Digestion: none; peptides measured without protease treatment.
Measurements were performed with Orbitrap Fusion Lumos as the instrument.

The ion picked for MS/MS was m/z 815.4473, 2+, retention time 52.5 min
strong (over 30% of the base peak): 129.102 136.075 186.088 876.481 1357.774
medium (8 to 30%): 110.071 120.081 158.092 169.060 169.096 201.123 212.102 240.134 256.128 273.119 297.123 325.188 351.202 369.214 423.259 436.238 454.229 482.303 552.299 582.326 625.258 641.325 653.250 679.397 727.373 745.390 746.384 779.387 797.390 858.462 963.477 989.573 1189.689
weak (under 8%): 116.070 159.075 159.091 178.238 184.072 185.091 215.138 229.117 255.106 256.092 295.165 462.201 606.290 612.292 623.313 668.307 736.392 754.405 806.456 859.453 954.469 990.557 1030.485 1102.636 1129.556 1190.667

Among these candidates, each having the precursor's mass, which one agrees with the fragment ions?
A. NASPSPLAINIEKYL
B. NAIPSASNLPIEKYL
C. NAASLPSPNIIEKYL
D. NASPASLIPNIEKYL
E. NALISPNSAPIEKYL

NASPASLIPNIEKYL, choice D. Per candidate, the matched b and y ions number 7 for A, 6 for B, 6 for C, 13 for D and 4 for E.

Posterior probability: 99%
Peak annotations: 295.165 y2 +YL; 423.259 y3 +K; 552.299 y4 +E; 876.481 y7 +PNI; 989.573 y8 +I; 1102.636 y9 +L; 1189.689 y10 +S; 1357.774 y12 +PA; 679.397 y12²⁺; 186.088 b2 +NA; 273.119 b3 +S; 641.325 b7; 754.405 b8 +I; 858.462 y7-H2O; 859.453 y7-NH3; 169.060 b2-NH3; 255.106 b3-H2O; 256.092 b3-NH3; 623.313 b7-H2O; 736.392 b8-H2O; 158.092 a2; 159.075 int(AS); 169.096 int(PA); 185.091 int(SP); 201.123 int(SL); 212.102 int(PN); 256.128 int(ASP); 325.188 int(IPN); 369.214 int(PASL); 454.229 int(PNIE); 582.326 int(PNIEK); 745.390 int(PNIEKY); 136.075 immonium Y